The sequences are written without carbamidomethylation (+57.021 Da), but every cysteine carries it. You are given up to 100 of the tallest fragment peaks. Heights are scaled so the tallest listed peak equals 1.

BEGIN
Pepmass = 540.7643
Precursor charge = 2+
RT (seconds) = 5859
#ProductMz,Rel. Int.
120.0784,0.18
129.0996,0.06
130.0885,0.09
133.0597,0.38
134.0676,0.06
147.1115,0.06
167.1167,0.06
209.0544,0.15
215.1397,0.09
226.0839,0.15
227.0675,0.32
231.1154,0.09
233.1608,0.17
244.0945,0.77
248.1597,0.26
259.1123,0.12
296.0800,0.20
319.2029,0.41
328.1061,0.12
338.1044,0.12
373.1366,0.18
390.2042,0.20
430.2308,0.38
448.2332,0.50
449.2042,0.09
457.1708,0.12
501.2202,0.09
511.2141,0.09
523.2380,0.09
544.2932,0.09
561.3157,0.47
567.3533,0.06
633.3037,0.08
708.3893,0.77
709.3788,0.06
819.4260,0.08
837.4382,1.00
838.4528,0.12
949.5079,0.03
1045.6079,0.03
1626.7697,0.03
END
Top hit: DQEFIEATK - 0.99
Molecular formula: C47H73N11O18
Calculated mass: 1079.5135 Da
Share of listed intensity explained: 70%
Backbone bonds with an ion: 7 of 8
Measured neutral mass: 1079.514 Da
Order taken from the database: D1-Q2
Fragment assignments:
y1	147.1115
y2	248.1597
y3	319.2029
y4	448.2332
y5	561.3157
y6	708.3893
y7	837.4382
b2	244.0945
b3	373.1366
y1-NH3	130.0885
y4-H2O	430.2308
y5-NH3	544.2932
y7-H2O	819.4260
b2-H2O	226.0839
b2-NH3	227.0675
EFI internal	390.2042
imm F	120.0784

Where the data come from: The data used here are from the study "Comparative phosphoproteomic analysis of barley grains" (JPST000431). The study asks how abscisic acid signalling through protein phosphorylation changes during after-ripening, when barley seed dormancy is lost. Phosphoproteomes of embryos from barley grains were compared. The sample: organism: Hordeum vulgare; material: seed embryo; extract: phosphopeptide enrichment (HAMMOC). The peptides result from digestion with trypsin. These spectra were measured on TripleTOF 5600.